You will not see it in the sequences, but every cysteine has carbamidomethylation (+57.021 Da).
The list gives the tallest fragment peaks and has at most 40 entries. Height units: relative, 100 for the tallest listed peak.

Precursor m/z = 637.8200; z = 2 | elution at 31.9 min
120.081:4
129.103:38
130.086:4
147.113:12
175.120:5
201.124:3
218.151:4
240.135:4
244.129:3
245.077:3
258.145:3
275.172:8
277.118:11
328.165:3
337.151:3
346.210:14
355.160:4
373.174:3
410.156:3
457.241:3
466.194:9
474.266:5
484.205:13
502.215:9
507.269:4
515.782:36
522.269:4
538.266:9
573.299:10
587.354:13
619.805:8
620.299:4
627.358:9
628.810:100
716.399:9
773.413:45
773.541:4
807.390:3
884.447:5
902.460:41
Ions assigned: 147.113 [y1 +K], 218.151 [y2 +A], 275.172 [y3 +G], 346.210 [y4 +A], 474.266 [y5 +Q], 587.354 [y6 +I], 716.399 [y7 +E], 773.413 [y8 +G], 902.460 [y9 +E], 515.782 [y10^2 +K], 573.299 [y11^2 +D], 245.077 [b2 +ED], 373.174 [b3 +K], 502.215 [b4 +E], 129.103 [y1-18], 130.086 [y1-17], 201.124 [y2-17], 258.145 [y3-17], 457.241 [y5-17], 884.447 [y9-18], 507.269 [y10-17^2], 355.160 [b3-18], 484.205 [b4-18], 628.810 [precursor-18^2], 244.129 [int. DK], 328.165 [int. QAGA]
Leading candidate: EDKEGEIQAGAK
Probability: 99%
Not ruled out: nothing close
Intensity explained: 83% | Cleavages seen: 11 of 11 | Source protein: Cytoplasmic dynein 1 intermediate chain 2 (DYNC1I2, Q13409) | Residues: 253-264 | Species: Homo sapiens | Precursor neutral mass: 1273.625 Da

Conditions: Sample origin: Homo sapiens. Tandem mass spectra were obtained by HCD.